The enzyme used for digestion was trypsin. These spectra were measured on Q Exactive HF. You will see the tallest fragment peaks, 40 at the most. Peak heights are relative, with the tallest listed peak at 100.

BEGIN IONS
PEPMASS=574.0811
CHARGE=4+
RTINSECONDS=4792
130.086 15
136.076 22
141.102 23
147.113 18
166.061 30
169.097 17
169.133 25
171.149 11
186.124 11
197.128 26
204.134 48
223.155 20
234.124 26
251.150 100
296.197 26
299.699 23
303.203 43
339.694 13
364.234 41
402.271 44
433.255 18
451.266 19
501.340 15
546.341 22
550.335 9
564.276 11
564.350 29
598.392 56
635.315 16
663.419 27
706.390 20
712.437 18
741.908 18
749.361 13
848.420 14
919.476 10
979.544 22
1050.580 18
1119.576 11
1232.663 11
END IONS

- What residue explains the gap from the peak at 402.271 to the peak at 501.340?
  Difference 99.069, in line with valine (V) (residue mass 99.068).

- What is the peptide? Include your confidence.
  IHLSLVANPSHLEAVNPVVVGK (99%)

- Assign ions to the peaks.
  130.086: y1-NH3 | 147.113: y1 | 169.133: internal-PV-CO | 186.124: y2-H2O | 197.128: internal-PV | 204.134: y2 | 223.155: a2 | 251.150: b2 | 296.197: internal-PVV | 299.699: y6++ | 303.203: y3 | 364.234: b3 | 402.271: y4 | 433.255: b4-H2O | 451.266: b4 | 501.340: y5 | 546.341: b5-H2O | 564.276: internal-PSHLE | 564.350: b5 | 598.392: y6 | 635.315: internal-PSHLEA | 663.419: b6 | 706.390: b13++ | 712.437: y7 | 741.908: b14++